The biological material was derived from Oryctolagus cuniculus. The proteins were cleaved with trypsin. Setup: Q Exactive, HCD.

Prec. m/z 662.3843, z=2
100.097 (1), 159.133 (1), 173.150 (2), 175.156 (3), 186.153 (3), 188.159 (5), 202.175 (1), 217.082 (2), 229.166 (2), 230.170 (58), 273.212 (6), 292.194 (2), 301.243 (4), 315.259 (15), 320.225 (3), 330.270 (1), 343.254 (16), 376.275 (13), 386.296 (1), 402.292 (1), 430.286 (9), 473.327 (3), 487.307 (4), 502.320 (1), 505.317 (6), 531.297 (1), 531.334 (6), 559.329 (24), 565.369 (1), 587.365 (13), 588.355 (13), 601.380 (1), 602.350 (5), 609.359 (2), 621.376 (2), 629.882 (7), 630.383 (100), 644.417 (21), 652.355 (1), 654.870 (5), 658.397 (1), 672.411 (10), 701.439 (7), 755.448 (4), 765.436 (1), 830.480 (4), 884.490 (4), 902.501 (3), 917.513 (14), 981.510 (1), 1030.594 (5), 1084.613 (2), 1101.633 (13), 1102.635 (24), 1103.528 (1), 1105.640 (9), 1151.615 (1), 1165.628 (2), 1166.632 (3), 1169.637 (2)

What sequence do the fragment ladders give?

Precursor neutral mass is 1322.754 Da (m/z 662.3843, charge state 2+).

Reading from the C-terminal end, the y series starts at water plus a proton (19.018):
y1 376.275: +357.257 = K(+229.16)
y2 505.317: +129.042 = E
y3 652.355: +147.038 = M(+15.99)
y4 765.436: +113.081 = L/I
y6 981.510: +216.074 = a gap that may be D + T, or E + S (this step gives no order)
Between the last y ion and the whole peptide (MH+): 342.25 = L/I with the terminal +229.16

In the b series, reading runs from the N-terminus and begins at a proton (1.007):
b1 343.254: +342.247 = L/I with the terminal +229.16
b2 430.286: +87.032 = S
b3 559.329: +129.043 = E
b4 672.411: +113.082 = L/I
The gap from the last b ion to the whole peptide (MH+, less water) is 633.34, which corresponds to a gap, not read here

The matching sequence is (+229.16)-LSEIM(+15.99)EK(+229.16), which has a calculated mass of 1322.752 Da. The ladders do not distinguish L from I.

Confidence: secure, 99%
Fragment ions:
* 376.275 = y1
* 505.317 = y2
* 652.355 = y3
* 765.436 = y4
* 981.510 = y6
* 343.254 = b1
* 430.286 = b2
* 559.329 = b3
* 672.411 = b4
* 487.307 = y2-H2O
* 588.355 = y3-CH4SO
* 701.439 = y4-CH4SO
* 830.480 = y5-CH4SO
* 917.513 = y6-CH4SO
* 755.448 = b5-CH4SO
* 884.490 = b6-CH4SO
* 315.259 = a1
* 402.292 = a2
* 531.334 = a3
* 644.417 = a4
* 630.383 = parent-CH4SO²⁺
* 230.170 = tag ion